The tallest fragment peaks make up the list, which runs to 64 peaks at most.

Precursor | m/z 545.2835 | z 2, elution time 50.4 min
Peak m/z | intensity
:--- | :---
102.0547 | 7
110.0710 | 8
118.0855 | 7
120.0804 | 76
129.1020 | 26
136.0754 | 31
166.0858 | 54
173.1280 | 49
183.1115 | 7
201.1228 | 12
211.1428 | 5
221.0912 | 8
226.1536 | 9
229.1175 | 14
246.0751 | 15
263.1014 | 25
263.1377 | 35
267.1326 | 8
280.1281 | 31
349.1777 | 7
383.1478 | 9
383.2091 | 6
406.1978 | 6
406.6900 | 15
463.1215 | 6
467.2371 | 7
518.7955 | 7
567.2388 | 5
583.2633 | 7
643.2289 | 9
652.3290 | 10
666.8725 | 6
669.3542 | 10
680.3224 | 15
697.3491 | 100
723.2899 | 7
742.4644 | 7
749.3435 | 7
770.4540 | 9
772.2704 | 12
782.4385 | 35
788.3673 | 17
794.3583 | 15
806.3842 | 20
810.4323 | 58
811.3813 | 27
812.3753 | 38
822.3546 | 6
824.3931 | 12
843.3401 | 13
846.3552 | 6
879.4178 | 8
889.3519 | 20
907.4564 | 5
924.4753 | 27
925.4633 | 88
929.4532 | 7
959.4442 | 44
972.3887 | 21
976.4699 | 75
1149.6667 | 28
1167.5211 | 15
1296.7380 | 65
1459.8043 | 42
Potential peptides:
- IPKDENINF - 99%
PTMs: none; Monoisotopic mass: 1088.5502 Da; Measured neutral mass: 1088.552 Da; Order taken from the database: K3-N6
Ion assignments: 102.0547 = Imm-E; 120.0804 = Imm-F; 166.0858 = y_1; 211.1428 = b_2; 263.1014 = y_2-NH3; 280.1281 = y_2; 349.1777 = b_6^2+; 669.3542 = a_6; 680.3224 = b_6-NH3; 697.3491 = b_6; 782.4385 = a_7; 810.4323 = b_7; 879.4178 = y_7; 907.4564 = b_8-NH3; 924.4753 = b_8; 959.4442 = y_8-NH3; 976.4699 = y_8

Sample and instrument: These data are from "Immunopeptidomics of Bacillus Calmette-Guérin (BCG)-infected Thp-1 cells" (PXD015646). Recorded for this sample: organism: Homo sapiens infected with Mycobacterium bovis BCG; strain: THP-1; material: macrophage-like cells (PMA-differentiated); treatment: infection with BCG-GFP; extract: HLA class I-bound peptides (W6/32 immunoprecipitation); fraction: pooled odd HPLC fractions. Which protease was used? None; the peptides were measured undigested. The mass spectrometer used for acquisition was Orbitrap Fusion Lumos.